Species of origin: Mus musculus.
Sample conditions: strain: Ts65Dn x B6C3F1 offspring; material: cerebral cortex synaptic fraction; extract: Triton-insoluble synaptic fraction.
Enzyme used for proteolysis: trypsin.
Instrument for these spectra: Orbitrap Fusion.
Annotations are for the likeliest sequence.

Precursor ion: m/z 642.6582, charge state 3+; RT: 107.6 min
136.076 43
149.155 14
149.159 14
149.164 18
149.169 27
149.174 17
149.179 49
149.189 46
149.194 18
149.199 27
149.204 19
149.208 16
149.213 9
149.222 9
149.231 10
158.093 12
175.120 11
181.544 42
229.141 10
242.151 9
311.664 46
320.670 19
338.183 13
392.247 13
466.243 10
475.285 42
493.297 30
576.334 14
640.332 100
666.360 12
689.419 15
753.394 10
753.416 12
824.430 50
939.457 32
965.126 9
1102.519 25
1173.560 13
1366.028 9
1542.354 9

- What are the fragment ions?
  175.12 → y1
338.18 → y2
466.24 → y3
666.36 → y5
753.39 → y6
824.43 → y7
939.46 → y8
392.25 → b1
493.30 → b2
640.33 → b3
753.42 → b4
158.09 → y1-NH3
475.29 → b2-H2O
576.33 → b3-CH4SO
689.42 → b4-CH4SO
242.15 → IQ internal
136.08 → Imm-Y

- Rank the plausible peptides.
  - [+304.2071]-STM[+15.9949]LAYDASSIQYR, 0.99

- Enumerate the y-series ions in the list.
  y1, y2, y3, y5, y6, y7 and y8.

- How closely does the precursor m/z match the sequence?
  Since the calculated m/z is 642.6581, the error works out to +0.1 ppm.